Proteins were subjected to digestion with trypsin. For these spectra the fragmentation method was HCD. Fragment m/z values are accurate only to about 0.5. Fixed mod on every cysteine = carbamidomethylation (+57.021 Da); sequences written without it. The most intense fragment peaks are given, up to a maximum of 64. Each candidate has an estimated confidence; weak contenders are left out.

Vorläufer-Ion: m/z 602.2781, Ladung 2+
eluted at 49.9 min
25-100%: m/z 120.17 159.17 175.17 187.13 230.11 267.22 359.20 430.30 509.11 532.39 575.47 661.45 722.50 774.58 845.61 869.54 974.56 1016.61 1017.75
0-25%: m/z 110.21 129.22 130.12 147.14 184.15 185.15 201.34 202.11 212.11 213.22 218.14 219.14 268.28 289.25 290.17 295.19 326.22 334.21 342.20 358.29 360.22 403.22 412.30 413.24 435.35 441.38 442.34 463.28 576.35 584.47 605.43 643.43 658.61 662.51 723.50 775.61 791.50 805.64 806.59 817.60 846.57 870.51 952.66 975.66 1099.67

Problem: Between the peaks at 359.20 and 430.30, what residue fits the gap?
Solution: Observed difference: 71.10. Matching residue: alanine (A). Residue mass: 71.04.

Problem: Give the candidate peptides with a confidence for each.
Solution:
#1 NDEAIEELDR 99%

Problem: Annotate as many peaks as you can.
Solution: 175.17 y1+, 202.11 a2+, 212.11 b2-H2O+, 213.22 b2-NH3+, 230.11 b2+, 342.20 b3-NH3+, 359.20 b3+, 403.22 y3+, 412.30 b4-H2O+, 413.24 b4-NH3+, 430.30 b4+, 532.39 y4+, 643.43 y5-H2O+, 661.45 y5+, 662.51 y5+ isotope, 774.58 y6+, 775.61 y6+ isotope, 845.61 y7+, 846.57 y7+ isotope, 974.56 y8+, 975.66 y8+ isotope

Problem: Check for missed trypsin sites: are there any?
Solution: None present.

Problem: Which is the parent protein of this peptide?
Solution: Peptidyl-prolyl cis-trans isomerase (DR_2464, Q9RRM4), residues 71 to 80.

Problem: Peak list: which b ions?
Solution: b2, b3 and b4.

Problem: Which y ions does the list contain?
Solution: y1, y3, y4, y5, y6, y7 and y8.